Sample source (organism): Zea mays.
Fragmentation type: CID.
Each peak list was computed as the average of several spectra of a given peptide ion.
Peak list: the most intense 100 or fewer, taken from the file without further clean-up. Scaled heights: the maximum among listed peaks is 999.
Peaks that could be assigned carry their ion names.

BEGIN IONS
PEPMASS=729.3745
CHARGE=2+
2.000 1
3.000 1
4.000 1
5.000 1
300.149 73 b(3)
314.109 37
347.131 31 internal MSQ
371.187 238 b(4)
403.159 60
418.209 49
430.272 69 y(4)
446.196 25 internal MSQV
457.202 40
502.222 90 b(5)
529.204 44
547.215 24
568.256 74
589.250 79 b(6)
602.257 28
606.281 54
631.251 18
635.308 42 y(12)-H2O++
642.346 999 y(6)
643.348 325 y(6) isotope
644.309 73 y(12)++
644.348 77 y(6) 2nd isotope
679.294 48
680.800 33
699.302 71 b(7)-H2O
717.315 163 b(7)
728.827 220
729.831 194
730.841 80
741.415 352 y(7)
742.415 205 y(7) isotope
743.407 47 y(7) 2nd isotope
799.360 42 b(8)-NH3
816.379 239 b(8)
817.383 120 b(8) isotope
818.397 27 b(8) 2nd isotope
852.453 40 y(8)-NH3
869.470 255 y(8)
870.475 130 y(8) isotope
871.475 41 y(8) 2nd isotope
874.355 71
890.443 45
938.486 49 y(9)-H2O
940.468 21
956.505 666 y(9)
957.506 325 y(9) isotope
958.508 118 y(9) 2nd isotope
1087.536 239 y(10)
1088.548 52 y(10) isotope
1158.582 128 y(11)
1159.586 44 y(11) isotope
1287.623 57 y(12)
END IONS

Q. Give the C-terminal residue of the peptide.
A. Arginine, written R.

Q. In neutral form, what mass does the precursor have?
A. It is 1456.734 Da, since (m/z − 1.00728) × 2 gives that value.

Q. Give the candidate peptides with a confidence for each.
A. AVEAMSQVPDAALR
How sure: confident